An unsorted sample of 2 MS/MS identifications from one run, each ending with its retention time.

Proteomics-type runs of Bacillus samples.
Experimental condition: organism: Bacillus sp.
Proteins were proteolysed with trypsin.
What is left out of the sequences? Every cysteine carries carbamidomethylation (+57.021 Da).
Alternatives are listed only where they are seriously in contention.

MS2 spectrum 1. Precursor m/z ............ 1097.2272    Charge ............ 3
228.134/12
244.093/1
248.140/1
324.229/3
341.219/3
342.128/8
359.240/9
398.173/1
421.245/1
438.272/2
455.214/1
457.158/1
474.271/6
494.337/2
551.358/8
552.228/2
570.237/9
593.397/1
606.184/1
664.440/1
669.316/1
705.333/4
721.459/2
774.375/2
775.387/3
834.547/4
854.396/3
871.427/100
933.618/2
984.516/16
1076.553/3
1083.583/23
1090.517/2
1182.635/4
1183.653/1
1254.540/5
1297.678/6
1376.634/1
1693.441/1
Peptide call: LNIPIIGIVDTNCDPDEIDVVIPANDDAIR
Conf.: 0.99
What each peak is:
mz,ion
228.134,b2
324.229,int(IPI)
341.219,b3
342.128,int(PDE)
359.240,y3
421.245,b4-NH3
438.272,b4
455.214,int(PDEI)
457.158,int(DPDE)
474.271,y4
494.337,int(PIIGI)
551.358,b5
664.440,b6
721.459,b7
774.375,y7
834.547,b8
854.396,y8-NH3
871.427,y8
933.618,b9
984.516,y9
1083.583,y10
1297.678,y12
Elution time: 79.5 minutes

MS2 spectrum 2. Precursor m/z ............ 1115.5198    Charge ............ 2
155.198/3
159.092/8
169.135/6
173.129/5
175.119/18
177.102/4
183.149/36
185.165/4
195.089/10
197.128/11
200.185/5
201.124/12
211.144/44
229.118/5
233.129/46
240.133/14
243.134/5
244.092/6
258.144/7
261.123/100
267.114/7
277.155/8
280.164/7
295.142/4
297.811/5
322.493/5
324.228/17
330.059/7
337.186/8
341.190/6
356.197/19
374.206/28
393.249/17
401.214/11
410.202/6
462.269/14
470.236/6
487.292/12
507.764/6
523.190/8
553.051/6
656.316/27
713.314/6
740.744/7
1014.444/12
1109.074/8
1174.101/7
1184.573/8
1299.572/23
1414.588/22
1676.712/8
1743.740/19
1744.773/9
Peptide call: YPIISIEDGLDENDWEGHK
Conf.: 0.99
What each peak is:
mz,ion
159.092,imm(W)
173.129,int(IS-CO)
183.149,int(PI-CO)
195.089,int(GH)
201.124,int(IS)
211.144,int(PI)
229.118,int(LD)
233.129,a2
243.134,int(IE)
244.092,int(EN)
261.123,b2
324.228,int(PII)
341.190,y3
356.197,b3-H2O
374.206,b3
470.236,y4
487.292,b4
656.316,y5
1014.444,y8
1299.572,y11
1414.588,y12
1743.740,y15
Elution time: 61.0 minutes